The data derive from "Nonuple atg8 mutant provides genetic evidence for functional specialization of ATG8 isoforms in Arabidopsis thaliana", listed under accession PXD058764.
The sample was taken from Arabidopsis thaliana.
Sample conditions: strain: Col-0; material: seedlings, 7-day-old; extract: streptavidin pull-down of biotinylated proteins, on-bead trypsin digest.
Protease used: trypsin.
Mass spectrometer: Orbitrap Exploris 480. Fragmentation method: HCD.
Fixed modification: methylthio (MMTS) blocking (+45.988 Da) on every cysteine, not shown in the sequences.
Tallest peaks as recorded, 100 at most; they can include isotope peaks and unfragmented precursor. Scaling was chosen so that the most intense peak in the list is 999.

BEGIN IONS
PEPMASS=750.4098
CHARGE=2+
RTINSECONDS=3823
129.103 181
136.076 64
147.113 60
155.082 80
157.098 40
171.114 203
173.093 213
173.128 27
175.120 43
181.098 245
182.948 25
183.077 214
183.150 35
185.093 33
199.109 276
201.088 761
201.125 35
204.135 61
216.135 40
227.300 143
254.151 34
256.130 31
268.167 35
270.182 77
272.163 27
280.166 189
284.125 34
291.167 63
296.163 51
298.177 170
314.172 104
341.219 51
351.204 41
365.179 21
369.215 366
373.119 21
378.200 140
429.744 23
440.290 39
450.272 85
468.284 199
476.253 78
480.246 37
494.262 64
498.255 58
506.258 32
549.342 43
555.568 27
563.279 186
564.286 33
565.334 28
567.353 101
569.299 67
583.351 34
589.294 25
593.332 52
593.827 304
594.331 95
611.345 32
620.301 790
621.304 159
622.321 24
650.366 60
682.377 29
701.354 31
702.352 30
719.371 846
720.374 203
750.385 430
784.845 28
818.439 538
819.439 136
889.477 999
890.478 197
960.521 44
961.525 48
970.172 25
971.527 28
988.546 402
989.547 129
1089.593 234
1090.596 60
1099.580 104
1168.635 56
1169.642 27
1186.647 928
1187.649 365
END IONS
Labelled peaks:
y1-18 129.10
y1 147.11
internal-VG 157.10
internal-VA 171.11
a2 173.09
internal-TV-28 173.13
internal-PT-18 181.10
b2-18 183.08
internal-PT 199.11
b2 201.09
internal-TV 201.13
y2 204.14
internal-TVA-18 254.15
internal-VAV 270.18
internal-TVA 272.16
internal-PTV-18 280.17
y3 291.17
b3-18 296.16
internal-PTV 298.18
b3 314.17
internal-PTVA 369.22
y4 378.20
internal-PTVAV 468.28
b5-18 494.26
y5 506.26
y6 563.28
y6 isotope 564.29
internal-PTVAVV 567.35
a6 583.35
b6-18 593.33
y13(2+) 593.83
y13(2+) isotope 594.33
b6 611.35
y7 620.30
y7 isotope 621.30
y14(2+) 650.37
b7 682.38
y8-18 701.35
y8 719.37
y8 isotope 720.37
y9 818.44
y9 isotope 819.44
y10 889.48
y10 isotope 890.48
y11-17 971.53
y11 988.55
y11 isotope 989.55
y12 1089.59
y12 isotope 1090.60
y13-18 1168.64
y13-18 isotope 1169.64
y13 1186.65
y13 isotope 1187.65
Sequence: EALPTVAVVGGQSSGK (0.99)
Share of listed intensity explained: 85% | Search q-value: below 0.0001 | Order not shown by the fragments: E1-A2